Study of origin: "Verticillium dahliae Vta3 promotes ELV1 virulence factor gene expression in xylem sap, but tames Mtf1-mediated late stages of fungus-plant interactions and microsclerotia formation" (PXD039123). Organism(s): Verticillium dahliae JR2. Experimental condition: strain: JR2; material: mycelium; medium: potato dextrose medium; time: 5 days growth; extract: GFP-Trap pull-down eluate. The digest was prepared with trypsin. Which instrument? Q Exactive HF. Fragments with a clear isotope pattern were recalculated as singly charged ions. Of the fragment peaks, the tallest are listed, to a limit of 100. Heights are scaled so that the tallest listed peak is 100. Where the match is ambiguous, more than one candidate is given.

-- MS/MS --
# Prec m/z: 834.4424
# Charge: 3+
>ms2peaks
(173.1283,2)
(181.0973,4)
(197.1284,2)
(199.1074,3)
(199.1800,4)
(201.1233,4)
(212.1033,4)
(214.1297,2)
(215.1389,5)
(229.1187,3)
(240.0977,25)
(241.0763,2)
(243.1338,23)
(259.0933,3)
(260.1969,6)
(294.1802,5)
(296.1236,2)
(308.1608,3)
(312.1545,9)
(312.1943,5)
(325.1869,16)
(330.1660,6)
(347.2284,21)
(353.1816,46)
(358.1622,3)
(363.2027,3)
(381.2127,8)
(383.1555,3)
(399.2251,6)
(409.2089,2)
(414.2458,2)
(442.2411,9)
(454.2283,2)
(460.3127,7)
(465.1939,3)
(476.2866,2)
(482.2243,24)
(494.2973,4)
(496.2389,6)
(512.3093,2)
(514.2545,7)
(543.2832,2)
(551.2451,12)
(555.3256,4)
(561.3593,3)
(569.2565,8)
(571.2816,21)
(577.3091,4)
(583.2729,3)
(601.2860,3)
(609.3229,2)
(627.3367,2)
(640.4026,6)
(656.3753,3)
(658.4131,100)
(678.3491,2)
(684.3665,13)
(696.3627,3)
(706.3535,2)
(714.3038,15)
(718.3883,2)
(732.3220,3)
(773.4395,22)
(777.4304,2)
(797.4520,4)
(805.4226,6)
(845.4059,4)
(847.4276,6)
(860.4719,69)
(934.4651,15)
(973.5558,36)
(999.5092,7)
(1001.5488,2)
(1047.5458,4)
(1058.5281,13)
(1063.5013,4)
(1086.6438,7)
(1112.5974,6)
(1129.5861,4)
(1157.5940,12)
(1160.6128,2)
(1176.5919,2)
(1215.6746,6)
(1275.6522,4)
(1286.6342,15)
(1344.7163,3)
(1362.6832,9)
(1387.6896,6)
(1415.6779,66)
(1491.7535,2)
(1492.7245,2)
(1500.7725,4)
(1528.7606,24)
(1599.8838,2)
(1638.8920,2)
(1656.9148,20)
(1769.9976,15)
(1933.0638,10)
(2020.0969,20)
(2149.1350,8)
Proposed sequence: [Gln->pyro-Glu]-QQLESYIGRVEEIISDPTLSLK
How sure: 0.99
Molecular formula: C111H181N27O38
Calculated monoisotopic mass: 2500.3061 Da
Bond coverage: 19 of 21
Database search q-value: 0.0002
Precursor neutral mass: 2500.305 Da
Assignments:
260.1969 → y2
347.2284 → y3
460.3127 → y4
561.3593 → y5
658.4131 → y6
773.4395 → y7
860.4719 → y8
973.5558 → y9
1086.6438 → y10
1215.6746 → y11
1344.7163 → y12
1599.8838 → y14
1656.9148 → y15
1769.9976 → y16
1933.0638 → y17
2020.0969 → y18
2149.1350 → y19
240.0977 → b2
353.1816 → b3
482.2243 → b4
569.2565 → b5
732.3220 → b6
845.4059 → b7
1058.5281 → b9
1157.5940 → b10
1286.6342 → b11
1415.6779 → b12
1528.7606 → b13
640.4026 → y6-H2O
1638.8920 → y15-H2O
1001.5488 → y18-H2O++
465.1939 → b4-NH3
551.2451 → b5-H2O
714.3038 → b6-H2O
212.1033 → a2
325.1869 → a3
454.2283 → a4
1387.6896 → a12
1500.7725 → a13
173.1283 → internal IS-CO
181.0973 → internal PT-H2O
197.1284 → internal TL-H2O
199.1074 → internal PT
201.1233 → internal IS
214.1297 → internal GR
215.1389 → internal TL
229.1187 → internal VE
243.1338 → internal LE
259.0933 → internal EE
294.1802 → internal PTL-H2O
312.1545 → internal LES-H2O
312.1943 → internal PTL
330.1660 → internal LES
358.1622 → internal VEE
399.2251 → internal PTLS
442.2411 → internal GRVE
512.3093 → internal PTLSL